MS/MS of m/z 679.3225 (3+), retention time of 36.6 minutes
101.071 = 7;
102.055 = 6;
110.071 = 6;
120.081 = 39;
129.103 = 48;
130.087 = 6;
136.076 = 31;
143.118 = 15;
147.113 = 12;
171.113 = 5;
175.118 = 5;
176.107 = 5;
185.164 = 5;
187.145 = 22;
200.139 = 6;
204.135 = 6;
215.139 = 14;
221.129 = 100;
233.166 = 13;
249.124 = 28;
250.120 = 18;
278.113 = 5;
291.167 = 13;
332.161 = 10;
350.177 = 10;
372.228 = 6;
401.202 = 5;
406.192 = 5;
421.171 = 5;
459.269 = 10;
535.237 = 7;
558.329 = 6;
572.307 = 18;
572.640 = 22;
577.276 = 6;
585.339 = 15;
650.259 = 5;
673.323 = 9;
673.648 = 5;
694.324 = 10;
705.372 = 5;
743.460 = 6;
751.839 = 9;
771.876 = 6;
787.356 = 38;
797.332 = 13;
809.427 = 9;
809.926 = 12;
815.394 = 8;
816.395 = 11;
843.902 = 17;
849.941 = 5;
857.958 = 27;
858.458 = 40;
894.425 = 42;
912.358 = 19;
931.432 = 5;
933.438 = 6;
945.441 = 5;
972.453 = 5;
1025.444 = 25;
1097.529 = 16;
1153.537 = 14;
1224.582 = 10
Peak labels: y1 +K = 147.113, y2 +G = 204.135, y3 +S = 291.167, y4 +D = 406.192, y5 +E = 535.237, y6 +D = 650.259, y7 +F = 797.332, y8 +D = 912.358, y9 +L = 1025.444, y10 +K = 1153.537, y10 2+ = 577.276, y11 +A = 1224.582, y12 2+ +Y = 694.324, y13 2+ +D = 751.839, y14 2+ +A = 787.356, y15 2+ +I = 843.902, y16 2+ +T = 894.425, b2 +TF = 249.124, b3 +T = 350.177, b17 2+ = 945.441, y1-H2O = 129.103, y1-NH3 = 130.087, b3-H2O = 332.161, a2 = 221.129, precursor-H2O 3+ = 673.323, precursor-NH3 3+ = 673.648, internal TI-CO = 187.145, internal AK = 200.139, internal TI = 215.139, internal TIAD = 401.202, internal ADYA = 421.171, imm. E = 102.055, imm. F = 120.081, imm. Y = 136.076
Potential peptides:
#1 TFTIADYAKLDFDEDSGK (very high)
PTMs: none
Chemical formula: C91H134N20O33
Calculated monoisotopic mass: 2034.9422 Da
Explained intensity: 65%
Bonds covered: 16 of 17
From protein: S-layer protein (slp, Q6M088)
Location: 430-447
Species: Methanococcus maripaludis
Measured neutral mass: 2034.946 Da
Residues the ladder does not order: T1-F2

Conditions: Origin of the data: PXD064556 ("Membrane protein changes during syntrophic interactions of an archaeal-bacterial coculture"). Organisms in this study: Nitratidesulfovibrio vulgaris str. Hildenborough and Methanococcus maripaludis S2. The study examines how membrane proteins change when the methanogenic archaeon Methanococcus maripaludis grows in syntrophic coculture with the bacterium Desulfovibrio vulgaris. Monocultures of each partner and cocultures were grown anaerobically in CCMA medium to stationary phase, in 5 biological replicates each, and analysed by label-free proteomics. Experimental condition: treatment: monoculture; material: whole cells; medium: CCMA medium, anaerobic, 37 °C; time: stationary phase. Digestion was done with trypsin. Spectra were recorded on Orbitrap Exploris 480 using HCD fragmentation.